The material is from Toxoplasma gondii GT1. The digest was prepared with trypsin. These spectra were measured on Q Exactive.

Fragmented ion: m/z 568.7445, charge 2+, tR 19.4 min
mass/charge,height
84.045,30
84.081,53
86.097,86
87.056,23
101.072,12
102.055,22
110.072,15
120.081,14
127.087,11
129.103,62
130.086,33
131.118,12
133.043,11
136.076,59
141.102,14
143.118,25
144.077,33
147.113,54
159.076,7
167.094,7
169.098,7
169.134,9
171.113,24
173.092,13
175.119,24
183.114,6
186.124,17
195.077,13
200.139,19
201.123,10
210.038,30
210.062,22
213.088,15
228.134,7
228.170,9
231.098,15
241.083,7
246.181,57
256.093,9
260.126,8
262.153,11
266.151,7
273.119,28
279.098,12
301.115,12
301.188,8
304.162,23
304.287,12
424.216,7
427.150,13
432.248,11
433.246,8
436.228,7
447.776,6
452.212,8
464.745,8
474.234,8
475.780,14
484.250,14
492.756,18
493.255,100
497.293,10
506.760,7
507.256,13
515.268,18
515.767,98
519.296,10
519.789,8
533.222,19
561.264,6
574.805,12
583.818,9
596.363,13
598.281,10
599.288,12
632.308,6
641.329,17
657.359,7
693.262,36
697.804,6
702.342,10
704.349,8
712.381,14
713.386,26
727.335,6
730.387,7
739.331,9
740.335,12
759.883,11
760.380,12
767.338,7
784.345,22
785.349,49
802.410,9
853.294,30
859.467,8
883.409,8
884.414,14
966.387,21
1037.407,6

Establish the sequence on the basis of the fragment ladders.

Charge 2+ and m/z 568.7445 put the neutral mass of the precursor at 1135.474 Da.

Stepping through the y ions from the C-terminus, beginning from water plus a proton (19.018):
y1 175.119: +156.101 = R
y2 304.162: +129.043 = E
y? 693.262: +389.100 = an unresolved gap
y? 853.294: +160.032 = C(+57.02)
y? 966.387: +113.093 = L/I
y? 1037.407: +71.020 = A
Whole peptide (MH+) minus the last y ion: 99.07 = V

So far the sequence reads VALC[Carbamidomethyl]<389.100>ER, with masses in place of the unread parts. Each L may be isoleucine.

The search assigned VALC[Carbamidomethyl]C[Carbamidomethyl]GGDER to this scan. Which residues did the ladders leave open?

C[Carbamidomethyl]GGD accounts for the 389.100 gap (calc. 389.101).
The whole peptide comes to 1135.475 Da, against 1135.474 measured.

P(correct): 99%
Identified fragments: y1 at 175.119 | y2 at 304.162 | y6 at 693.262 | y7 at 853.294 | y7 2+ at 427.150 | y8 at 966.387 | y9 at 1037.407 | b2 at 171.113 | a2 at 143.118 | E-H2O immonium at 84.045 | L/I immonium at 86.097 | E immonium at 102.055 | C(cam) immonium at 133.043